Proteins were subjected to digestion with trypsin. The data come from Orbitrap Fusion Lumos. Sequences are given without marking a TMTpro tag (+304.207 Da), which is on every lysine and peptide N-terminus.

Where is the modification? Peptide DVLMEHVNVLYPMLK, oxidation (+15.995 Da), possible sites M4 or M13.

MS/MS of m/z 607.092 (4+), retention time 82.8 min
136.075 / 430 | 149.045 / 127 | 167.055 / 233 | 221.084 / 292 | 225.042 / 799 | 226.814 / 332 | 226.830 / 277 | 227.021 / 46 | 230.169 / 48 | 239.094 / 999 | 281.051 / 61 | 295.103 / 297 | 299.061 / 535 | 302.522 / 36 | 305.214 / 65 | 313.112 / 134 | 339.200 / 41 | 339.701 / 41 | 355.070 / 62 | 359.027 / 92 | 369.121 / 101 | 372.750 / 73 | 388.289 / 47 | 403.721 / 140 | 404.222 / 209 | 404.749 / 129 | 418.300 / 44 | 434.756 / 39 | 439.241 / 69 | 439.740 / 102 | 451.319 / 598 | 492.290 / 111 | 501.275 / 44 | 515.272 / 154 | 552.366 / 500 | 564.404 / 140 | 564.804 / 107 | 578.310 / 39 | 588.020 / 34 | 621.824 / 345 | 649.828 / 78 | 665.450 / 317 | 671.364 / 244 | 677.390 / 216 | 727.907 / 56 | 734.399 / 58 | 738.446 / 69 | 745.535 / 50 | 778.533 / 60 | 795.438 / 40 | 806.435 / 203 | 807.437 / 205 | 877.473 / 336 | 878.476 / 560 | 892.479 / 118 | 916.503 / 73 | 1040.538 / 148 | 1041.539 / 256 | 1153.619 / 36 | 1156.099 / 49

The modification resides on M13; written in full, DVLMEHVNVLYPM[+15.9949]LK. Modification at M13 explains b6++ at 515.272, b8++ at 621.824 and b9++ at 671.364; modification at M4 does not.

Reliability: near certain
Peak identities: Imm-Y (136.075) | whole tag (305.214) | y4-CH4SO++ (372.750) | y4++ (404.749) | y1 (451.319) | b6++ (515.272) | y2 (564.404) | b7++ (564.804) | b8++ (621.824) | b9++ (671.364) | b10++ (727.907) | b5 (892.479)